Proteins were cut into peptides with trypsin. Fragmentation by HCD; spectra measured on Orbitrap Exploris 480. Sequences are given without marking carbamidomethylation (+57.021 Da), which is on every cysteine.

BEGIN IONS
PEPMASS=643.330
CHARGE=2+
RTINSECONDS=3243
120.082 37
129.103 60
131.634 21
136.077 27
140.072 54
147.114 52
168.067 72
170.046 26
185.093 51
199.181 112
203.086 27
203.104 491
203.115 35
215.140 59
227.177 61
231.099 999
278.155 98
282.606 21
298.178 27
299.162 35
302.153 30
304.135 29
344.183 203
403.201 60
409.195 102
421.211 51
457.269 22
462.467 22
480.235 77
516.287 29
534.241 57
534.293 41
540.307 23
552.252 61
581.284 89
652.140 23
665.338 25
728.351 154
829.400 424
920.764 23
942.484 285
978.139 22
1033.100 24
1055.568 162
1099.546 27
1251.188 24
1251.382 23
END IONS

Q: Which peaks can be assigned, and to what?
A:
ion	m/z
imm. F	120.082
y1-H2O	129.103
y1	147.114
int(II-CO)	199.181
int(AM)	203.086
a2	203.104
int(IT)	215.140
int(II)	227.177
b2	231.099
y2	278.155
int(TAM)	304.135
b3	344.183
y3	409.195
int(TFTA)	421.211
b4	457.269
y4	480.235
b5-H2O	540.307
y5	581.284
y6	728.351
y7	829.400
y8	942.484
y9	1055.568

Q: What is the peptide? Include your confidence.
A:
1) TEIITFTAMMK - 0.99

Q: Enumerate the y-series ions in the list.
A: y1, y2, y3, y4, y5, y6, y7, y8 and y9.

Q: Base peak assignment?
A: What appears at m/z 231.099 is b2, namely the first 2 residues (TE), charge 1+.